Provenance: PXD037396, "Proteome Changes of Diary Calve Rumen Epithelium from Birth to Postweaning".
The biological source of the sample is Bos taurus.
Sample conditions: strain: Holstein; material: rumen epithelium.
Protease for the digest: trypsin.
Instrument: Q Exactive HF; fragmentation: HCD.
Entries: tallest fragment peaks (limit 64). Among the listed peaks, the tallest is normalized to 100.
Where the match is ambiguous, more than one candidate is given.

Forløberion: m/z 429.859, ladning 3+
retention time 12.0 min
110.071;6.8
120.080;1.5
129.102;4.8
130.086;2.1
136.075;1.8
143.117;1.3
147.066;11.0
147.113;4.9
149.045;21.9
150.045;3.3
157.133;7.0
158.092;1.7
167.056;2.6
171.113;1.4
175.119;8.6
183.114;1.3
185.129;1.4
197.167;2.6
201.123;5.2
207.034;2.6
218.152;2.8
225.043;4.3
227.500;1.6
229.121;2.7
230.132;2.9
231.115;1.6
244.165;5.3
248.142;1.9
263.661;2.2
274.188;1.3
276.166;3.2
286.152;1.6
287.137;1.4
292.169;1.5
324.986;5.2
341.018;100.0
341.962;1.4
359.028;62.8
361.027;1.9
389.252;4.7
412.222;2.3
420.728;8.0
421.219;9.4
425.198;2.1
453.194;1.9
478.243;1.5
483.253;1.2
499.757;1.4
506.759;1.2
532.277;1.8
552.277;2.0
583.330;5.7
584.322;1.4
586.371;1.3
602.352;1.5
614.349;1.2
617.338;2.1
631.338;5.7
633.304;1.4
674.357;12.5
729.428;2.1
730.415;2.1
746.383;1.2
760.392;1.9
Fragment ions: y1 +K (147.11); y2 +A (218.15); y6 (602.35); y9²⁺ +SEH (478.24); y10²⁺ +G (506.76); y1-H2O (129.10); y1-NH3 (130.09); y2-NH3 (201.12); imm. H (110.07)
Match: DC(cam)GSEHLVDGAK (prob. 70%)